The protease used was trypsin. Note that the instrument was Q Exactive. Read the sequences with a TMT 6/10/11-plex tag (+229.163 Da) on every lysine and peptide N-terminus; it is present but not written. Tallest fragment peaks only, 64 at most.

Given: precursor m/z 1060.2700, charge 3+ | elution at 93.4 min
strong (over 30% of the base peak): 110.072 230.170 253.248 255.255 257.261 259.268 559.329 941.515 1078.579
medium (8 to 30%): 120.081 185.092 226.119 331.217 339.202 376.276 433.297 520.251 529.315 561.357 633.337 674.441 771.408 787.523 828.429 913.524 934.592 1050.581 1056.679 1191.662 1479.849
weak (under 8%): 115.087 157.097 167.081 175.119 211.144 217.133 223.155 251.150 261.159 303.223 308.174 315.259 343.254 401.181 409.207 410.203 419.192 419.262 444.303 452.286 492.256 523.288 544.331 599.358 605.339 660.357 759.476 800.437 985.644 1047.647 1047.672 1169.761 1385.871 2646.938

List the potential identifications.
* TIDPN(deam)GLHLPSFSPSPQLIFIIQGK (prob. 0.98)

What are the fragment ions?
y1 376.276, y2 433.297, y3 561.357, y4 674.441, y5 787.523, y6 934.592, y7 1047.672, y10 1385.871, b1 331.217, b2 444.303, b3 559.329, b5 771.408, b6 828.429, b7 941.515, b8 1078.579, b9 1191.662, y3-NH3 544.331, a1 303.223, a6 800.437, a7 913.524, a8 1050.581, PS-CO internal 157.097, PS-H2O internal 167.081, PS internal 185.092, LP internal 211.144, LH-CO internal 223.155, PQ internal 226.119, LH internal 251.150, IF internal 261.159, GLH internal 308.174, PQL internal 339.202, PSPQ internal 410.203, PSFS internal 419.192, PQLI internal 452.286, PN(deam)GLH internal 520.251, PSPQL internal 523.288, PQLIF internal 599.358, PN(deam)GLHL internal 633.337, imm H 110.072, imm F 120.081, intact tag 230.170

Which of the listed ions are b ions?
b1, b2, b3, b5, b6, b7, b8 and b9.

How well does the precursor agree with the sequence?
The calculated m/z comes out at 1060.2687, for an error of +1.2 ppm.